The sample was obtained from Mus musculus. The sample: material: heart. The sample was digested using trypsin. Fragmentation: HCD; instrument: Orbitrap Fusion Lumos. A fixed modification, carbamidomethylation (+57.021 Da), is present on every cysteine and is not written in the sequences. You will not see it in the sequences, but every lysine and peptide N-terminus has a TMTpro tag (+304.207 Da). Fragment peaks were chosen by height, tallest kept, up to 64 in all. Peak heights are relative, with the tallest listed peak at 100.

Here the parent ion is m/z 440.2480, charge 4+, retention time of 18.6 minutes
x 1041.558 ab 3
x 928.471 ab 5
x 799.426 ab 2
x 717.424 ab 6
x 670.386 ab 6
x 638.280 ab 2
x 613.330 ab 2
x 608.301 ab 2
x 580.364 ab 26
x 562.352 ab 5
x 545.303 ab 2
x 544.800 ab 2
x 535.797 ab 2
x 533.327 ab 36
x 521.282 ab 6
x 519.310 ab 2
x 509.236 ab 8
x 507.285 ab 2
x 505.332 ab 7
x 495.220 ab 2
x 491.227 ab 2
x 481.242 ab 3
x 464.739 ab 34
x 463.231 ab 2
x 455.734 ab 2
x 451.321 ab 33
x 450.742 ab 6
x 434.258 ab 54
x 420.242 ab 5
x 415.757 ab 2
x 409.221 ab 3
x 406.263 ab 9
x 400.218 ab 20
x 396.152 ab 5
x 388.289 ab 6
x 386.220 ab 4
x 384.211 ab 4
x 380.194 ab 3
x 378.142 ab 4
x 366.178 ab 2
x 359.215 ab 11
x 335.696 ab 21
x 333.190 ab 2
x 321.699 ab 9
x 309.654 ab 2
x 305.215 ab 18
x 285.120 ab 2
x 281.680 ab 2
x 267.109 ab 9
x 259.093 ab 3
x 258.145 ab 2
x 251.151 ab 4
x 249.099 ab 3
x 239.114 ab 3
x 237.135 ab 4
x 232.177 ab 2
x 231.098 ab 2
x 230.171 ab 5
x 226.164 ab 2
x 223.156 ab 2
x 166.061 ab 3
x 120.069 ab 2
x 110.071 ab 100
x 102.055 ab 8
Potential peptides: {"EVHEELHEK": 0.99}
Precursor error: +1.4 ppm
Explained intensity: 87%
Backbone bonds with an ion: 8 of 8
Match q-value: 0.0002
Taxon: Mus musculus
Observed mass: 1756.963 Da
Residues whose order the peaks leave open: none
Annotated peaks: 102.055 [E immonium] | 110.071 [H immonium] | 223.156 [int LH-CO] | 226.164 [y1(2+)] | 231.098 [int EE-CO] | 237.135 [int VH] | 239.114 [int HE-CO] | 249.099 [int HE-H2O] | 251.151 [int LH] | 259.093 [int EE] | 267.109 [int HE] | 281.680 [y2-H2O(2+)] | 305.215 [cleaved tag] | 335.696 [b3(2+)] | 359.215 [y3(2+)] | 366.178 [int VHE] | 378.142 [int HEE-H2O] | 380.194 [int ELH] | 396.152 [int HEE] | 400.218 [b4(2+)] | 406.263 [a1] | 409.221 [y7(3+)] | 415.757 [y4(2+)] | 434.258 [b1] | 451.321 [y1] | 455.734 [b5-H2O(2+)] | 464.739 [b5(2+)] | 495.220 [int VHEE] | 505.332 [a2] | 509.236 [int HEEL] | 521.282 [b6(2+)] | 533.327 [b2] | 535.797 [y6-H2O(2+)] | 544.800 [y6(2+)] | 545.303 [y6(2+) M+1] | 562.352 [y2-H2O] | 580.364 [y2] | 613.330 [y7(2+)] | 670.386 [b3] | 717.424 [y3] | 799.426 [b4] | 928.471 [b5] | 1041.558 [b6]